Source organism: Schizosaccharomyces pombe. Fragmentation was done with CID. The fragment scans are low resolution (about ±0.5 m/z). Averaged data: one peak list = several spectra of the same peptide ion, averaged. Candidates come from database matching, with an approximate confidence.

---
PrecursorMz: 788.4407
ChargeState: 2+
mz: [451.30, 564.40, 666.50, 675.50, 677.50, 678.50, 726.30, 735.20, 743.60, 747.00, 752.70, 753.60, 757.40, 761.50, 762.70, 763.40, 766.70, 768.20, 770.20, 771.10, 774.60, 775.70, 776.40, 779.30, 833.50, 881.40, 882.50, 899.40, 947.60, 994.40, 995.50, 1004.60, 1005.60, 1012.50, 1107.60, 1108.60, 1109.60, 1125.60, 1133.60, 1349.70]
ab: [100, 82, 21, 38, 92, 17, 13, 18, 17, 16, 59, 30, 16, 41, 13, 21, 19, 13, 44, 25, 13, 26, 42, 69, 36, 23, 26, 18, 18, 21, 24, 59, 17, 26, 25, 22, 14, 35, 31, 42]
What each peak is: y3 = 451.30; y5 = 677.50; y4 = 564.40; p-H2O++ = 779.30; y9 = 1004.60; y6 = 776.40; y12 = 1349.70; y12++ = 675.50; y7 = 833.50; b11 = 1125.60; y10 = 1133.60; b10 = 1012.50; b9-NH3 = 882.50; b11-H2O = 1107.60; b10-NH3 = 995.50; b9-H2O = 881.40; y12-H2O++ = 666.50; b9 = 899.40; y8 = 947.60; y9 M+1 = 1005.60; y5 M+1 = 678.50; b7-NH3 = 726.30
Call: LISEEGNGVIIYLR
Conf.: 0.99
Formula: C71H118N18O22
Share of listed intensity explained: 67%
Cleavages seen: 9 of 13
Organism: Schizosaccharomyces pombe
Order not fixed by the main ion series: S3-E4, Y12-R14